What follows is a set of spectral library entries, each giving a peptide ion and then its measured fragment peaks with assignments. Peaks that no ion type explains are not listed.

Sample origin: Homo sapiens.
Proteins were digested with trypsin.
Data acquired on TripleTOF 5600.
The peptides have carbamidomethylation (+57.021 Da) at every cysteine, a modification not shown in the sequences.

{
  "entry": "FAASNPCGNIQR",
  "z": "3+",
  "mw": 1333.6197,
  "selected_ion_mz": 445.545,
  "moz": [86.094, 175.118, 191.118, 219.111, 290.150, 303.180, 377.180, 414.187, 422.708, 474.201, 491.215, 530.307, 570.290, 587.324, 730.331, 747.361, 844.424, 919.378],
  "I": [11, 9, 16, 24, 9, 12, 7, 9, 64, 8, 14, 13, 15, 100, 9, 28, 9, 8],
  "annotation": ["imm(L/I)", "y1", "a2", "b2", "b3", "y2", "b4", "y7-17^2", "y7^2", "b5-17", "b5", "y4", "y5-17", "y5", "y6-17", "y6", "y7", "b9"]
}
Reliability: secure

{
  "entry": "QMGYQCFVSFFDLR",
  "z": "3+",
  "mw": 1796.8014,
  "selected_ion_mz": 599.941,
  "moz": [86.096, 120.079, 136.073, 175.118, 288.200, 403.228, 480.187, 550.304, 608.256, 697.359, 784.407, 883.452, 897.355, 915.340],
  "I": [26, 29, 8, 8, 46, 10, 13, 26, 10, 16, 100, 23, 14, 18],
  "annotation": ["imm(L/I)", "imm(F)", "imm(Y)", "y1", "y2", "y3", "b4", "y4", "b5", "y5", "y6", "y7", "b7-18", "b7"]
}
Reliability: secure

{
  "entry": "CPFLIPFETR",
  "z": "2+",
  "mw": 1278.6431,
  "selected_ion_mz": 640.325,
  "moz": [120.080, 258.090, 276.166, 405.160, 490.248, 518.245, 560.320, 631.333, 649.338, 745.393, 875.500],
  "I": [20, 15, 18, 73, 14, 33, 9, 31, 100, 14, 46],
  "annotation": ["imm(F)", "b2", "y2", "b3", "a4", "b4", "y9^2", "b5", "y5", "y6-17", "y7"]
}
Reliability: secure

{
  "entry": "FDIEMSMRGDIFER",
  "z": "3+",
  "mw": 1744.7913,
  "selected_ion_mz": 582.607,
  "moz": [86.095, 120.079, 175.117, 287.139, 304.161, 434.199, 451.232, 564.313, 679.337, 723.308, 892.457],
  "I": [36, 41, 31, 11, 25, 15, 100, 98, 60, 11, 36],
  "annotation": ["imm(L/I)", "imm(F)", "y1", "y2-17", "y2", "y3-17", "y3", "y4", "y5", "b6", "y7"]
}
Reliability: secure